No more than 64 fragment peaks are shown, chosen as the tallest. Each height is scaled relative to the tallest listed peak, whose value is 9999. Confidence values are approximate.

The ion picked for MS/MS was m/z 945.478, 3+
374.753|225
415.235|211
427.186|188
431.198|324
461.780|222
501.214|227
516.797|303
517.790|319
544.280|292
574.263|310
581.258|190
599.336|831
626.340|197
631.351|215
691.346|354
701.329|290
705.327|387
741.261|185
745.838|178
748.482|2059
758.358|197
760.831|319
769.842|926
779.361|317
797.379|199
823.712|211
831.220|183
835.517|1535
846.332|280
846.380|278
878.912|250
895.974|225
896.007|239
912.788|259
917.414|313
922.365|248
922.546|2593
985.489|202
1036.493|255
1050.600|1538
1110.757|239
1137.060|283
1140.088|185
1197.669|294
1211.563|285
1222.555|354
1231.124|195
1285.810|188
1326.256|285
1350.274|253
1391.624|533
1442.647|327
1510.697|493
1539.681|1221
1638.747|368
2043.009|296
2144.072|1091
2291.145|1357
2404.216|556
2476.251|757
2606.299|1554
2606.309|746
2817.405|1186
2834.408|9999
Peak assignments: 431.198 -> b4, 461.780 -> y8(2+), 516.797 -> y9-H2O(2+), 544.280 -> b5, 599.336 -> y10(2+), 691.346 -> b6, 705.327 -> b12(2+), 748.482 -> y6, 760.831 -> b13-H2O(2+), 769.842 -> b13(2+), 835.517 -> y7, 895.974 -> y15(2+), 922.546 -> y8, 1050.600 -> y9, 1137.060 -> y19-H2O(2+), 1197.669 -> y10, 1391.624 -> b12-H2O, 2043.009 -> y17, 2144.072 -> y18, 2291.145 -> y19, 2404.216 -> y20, 2606.309 -> y22, 2834.408 -> precursor
First choice: VEMALFTDHTYTEVFQSSPLIHLR
Conf.: secure, 99%
Competing matches: none close
Modified residues: none | Matched intensity: 66% | Cleavages seen: 13 of 23 | Measured neutral mass: 2833.412 Da

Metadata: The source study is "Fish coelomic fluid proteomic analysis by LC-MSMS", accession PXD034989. The study characterises the proteome of rainbow trout coelomic fluid and looks for proteins that explain why salmonid eggs stay viable after ovulation. Coelomic fluid from three salmonid species was compared with ovarian fluid from non-salmonid fishes. Rainbow trout coelomic fluid was also fractionated by gel filtration and anion exchange, and the fractions that preserved egg viability were analysed. The peptides result from digestion with trypsin. Measured on timsTOF Pro.